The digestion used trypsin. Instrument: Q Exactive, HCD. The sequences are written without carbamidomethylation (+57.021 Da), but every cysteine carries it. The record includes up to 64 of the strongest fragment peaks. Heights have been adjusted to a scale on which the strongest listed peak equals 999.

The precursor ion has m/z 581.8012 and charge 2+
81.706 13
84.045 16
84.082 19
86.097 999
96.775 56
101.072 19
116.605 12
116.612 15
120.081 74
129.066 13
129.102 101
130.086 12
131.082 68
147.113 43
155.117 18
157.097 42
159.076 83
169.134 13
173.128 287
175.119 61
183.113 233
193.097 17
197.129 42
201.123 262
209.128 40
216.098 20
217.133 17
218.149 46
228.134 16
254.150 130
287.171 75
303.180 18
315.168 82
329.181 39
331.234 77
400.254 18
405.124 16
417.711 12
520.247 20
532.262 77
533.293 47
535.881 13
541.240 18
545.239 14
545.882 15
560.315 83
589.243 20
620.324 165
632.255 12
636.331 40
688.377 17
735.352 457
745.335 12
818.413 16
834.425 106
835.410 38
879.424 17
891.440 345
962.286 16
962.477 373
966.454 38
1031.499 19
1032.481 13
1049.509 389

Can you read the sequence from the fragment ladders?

For the precursor at m/z 581.8012 in charge state 2+, the neutral mass is 1161.588 Da.

Beginning at water plus a proton (19.018), read the y ions from the C-terminus:
y1 147.113: +128.095 = K
y2 218.149: +71.036 = A
y3 331.234: +113.085 = L/I
y5 533.293: +202.059 = a mass that would fit A + M, or D + S
y6 620.324: +87.031 = S
y7 735.352: +115.028 = D
y8 834.425: +99.073 = V
y9 891.440: +57.015 = G
y10 962.477: +71.037 = A
y11 1049.509: +87.032 = S
Subtracting the last y ion from MH+: 113.09 = L/I

b-ion series, N-terminus onward, starting at 1.007 (a proton):
b2 201.123: +200.116 = a mass that would fit L/I + S, or T + V
b(n) 329.181: +128.058 = a mass that would fit Q, or A + G

That gives LSAGVDS[gap 202.059]LAK; these steps do not settle the rest. Read L as L or I.

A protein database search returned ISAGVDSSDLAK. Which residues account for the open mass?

SD weighs 202.059, for the gap of 202.059.
The peptide's calculated mass is 1161.588 Da.

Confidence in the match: 0.99
Peaks accounted for: immonium K-NH3 (84.082), immonium L/I (86.097), internal-AG-CO (101.072), internal-AG (129.066), y1-H2O (129.102), y1-NH3 (130.086), internal-SA-CO (131.082), y1 (147.113), internal-GV (157.097), internal-SA (159.076), a2 (173.128), b2-H2O (183.113), b2 (201.123), internal-SAG (216.098), y2 (218.149), internal-AGV (228.134), b3-H2O (254.150), internal-SAGV (315.168), b4 (329.181), y3 (331.234), internal-DSSD (405.124), y8++ (417.711), y5 (533.293), y6 (620.324), y7 (735.352), y8 (834.425), y9 (891.440), y10 (962.477), y11-H2O (1031.499), y11-NH3 (1032.481), y11 (1049.509)